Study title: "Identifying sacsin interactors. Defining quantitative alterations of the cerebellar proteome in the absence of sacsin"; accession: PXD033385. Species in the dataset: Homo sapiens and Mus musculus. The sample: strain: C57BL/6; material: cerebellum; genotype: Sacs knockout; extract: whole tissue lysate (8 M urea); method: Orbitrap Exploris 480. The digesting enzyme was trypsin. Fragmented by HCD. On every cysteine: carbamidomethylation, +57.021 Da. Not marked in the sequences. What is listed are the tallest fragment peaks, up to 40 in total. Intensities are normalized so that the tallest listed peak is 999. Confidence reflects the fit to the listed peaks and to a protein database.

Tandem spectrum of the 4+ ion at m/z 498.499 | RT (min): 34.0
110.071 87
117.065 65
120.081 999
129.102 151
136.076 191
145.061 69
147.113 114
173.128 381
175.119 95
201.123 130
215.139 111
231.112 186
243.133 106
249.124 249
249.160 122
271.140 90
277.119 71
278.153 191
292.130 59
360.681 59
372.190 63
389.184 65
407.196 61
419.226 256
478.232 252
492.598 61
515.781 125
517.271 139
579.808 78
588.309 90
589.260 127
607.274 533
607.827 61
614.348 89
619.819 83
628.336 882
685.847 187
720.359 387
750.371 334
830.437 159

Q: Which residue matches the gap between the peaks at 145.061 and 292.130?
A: gap=147.069; residue=phenylalanine (F); residue mass=147.068

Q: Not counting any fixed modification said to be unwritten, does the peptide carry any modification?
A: The answer is no.

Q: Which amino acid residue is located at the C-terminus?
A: R = arginine.

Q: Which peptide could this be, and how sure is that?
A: SGFSLEDPQTHANRIYR [99%]

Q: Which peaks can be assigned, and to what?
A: 110.07 (H immonium) | 117.07 (a2) | 120.08 (F immonium) | 136.08 (Y immonium) | 145.06 (b2) | 173.13 (int. SL-CO) | 175.12 (y1) | 201.12 (int. SL) | 215.14 (int. LE-CO) | 243.13 (int. LE) | 292.13 (b3) | 419.23 (y10^3) | 515.78 (y8^2) | 579.81 (y9^2) | 619.82 (y10-NH3^2) | 628.34 (y10^2) | 685.85 (y11^2) | 750.37 (y12^2)

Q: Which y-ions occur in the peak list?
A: y1, y8, y9, y10, y11 and y12.

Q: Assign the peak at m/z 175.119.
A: The ion at m/z 175.119 is y1, corresponding to the last residue (R), charge 1+.